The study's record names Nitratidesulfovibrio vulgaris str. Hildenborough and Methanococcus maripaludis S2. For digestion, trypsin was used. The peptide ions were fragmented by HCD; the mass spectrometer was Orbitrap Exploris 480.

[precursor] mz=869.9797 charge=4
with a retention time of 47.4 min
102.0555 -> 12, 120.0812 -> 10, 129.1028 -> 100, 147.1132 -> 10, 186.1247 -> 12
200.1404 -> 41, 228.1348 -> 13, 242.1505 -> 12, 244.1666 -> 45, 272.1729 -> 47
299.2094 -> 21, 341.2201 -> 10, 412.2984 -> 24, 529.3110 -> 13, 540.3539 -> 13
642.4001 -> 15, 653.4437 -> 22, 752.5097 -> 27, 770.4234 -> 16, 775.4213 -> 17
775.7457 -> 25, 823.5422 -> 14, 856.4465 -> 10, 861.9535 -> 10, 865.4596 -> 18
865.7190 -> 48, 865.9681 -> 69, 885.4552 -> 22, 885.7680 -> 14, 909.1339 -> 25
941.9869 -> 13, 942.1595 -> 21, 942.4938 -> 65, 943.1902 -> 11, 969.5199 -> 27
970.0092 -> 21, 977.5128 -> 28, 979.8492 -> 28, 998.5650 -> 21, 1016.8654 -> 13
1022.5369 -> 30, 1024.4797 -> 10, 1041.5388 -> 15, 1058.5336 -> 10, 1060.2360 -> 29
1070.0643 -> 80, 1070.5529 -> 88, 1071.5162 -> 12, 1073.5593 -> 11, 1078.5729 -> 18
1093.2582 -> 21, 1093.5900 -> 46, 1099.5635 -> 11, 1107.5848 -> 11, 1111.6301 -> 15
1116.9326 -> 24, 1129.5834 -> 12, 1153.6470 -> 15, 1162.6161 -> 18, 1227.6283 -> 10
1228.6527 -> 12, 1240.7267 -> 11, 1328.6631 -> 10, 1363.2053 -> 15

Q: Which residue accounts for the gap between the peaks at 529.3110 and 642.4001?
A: The step is 113.0891; leucine or isoleucine (L/I) has residue mass 113.0841 and matches it.

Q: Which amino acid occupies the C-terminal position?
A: It is lysine (K).

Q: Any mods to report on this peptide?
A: No.

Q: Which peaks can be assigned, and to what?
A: y_1 +K (147.11); y_2 +P (244.17); y_4 +RE (529.31); y_5 +L (642.40); y_8 +ENI (998.57); y_9 +I (1111.63); y_13 2+ (770.42); y_15 2+ +DD (885.46); y_16 2+ +L (941.99); y_17 2+ +A (977.51); y_18 2+ +Q (1041.54); y_19 2+ +G (1070.06); y_21 2+ +GK (1162.62); y_21 3+ (775.42); y_23 3+ +NE (856.45); y_25 2+ +AS (1363.21); y_25 3+ (909.13); y_26 3+ +V (942.16); y_27 3+ +L (979.85); y_28 3+ +Q (1022.54); y_29 3+ +L (1060.24); y_30 3+ +V (1093.26); y_31 3+ +A (1116.93); b_2 +KA (200.14); b_3 +V (299.21); b_4 +L (412.30); b_5 +Q (540.35); b_6 +L (653.44); b_7 +V (752.51); b_8 +A (823.54); b_11 +SNE (1153.65); b_19 2+ (969.52); b_30 3+ (1078.57); y_1-H2O (129.10); precursor-H2O 4+ (865.46); precursor-NH3 4+ (865.72); internal GK (186.12); internal NI (228.13); internal LQ (242.15); internal VLQ (341.22); E immonium (102.06); precursor-NH3 4+ iso1 (865.97); y_26 3+ iso1 (942.49); y_30 3+ iso1 (1093.59)

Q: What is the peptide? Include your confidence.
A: KAVLQLVASNEGKGQALDDVAEEIENILREPK (confidence 99%)

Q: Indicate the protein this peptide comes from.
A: Peptidyl-prolyl cis-trans isomerase domain protein (DVU_1901, Q72AT9, Nitratidesulfovibrio vulgaris), residues 295 to 326.

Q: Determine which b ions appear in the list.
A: b2, b3, b4, b5, b6, b7, b8, b11, b19 and b30.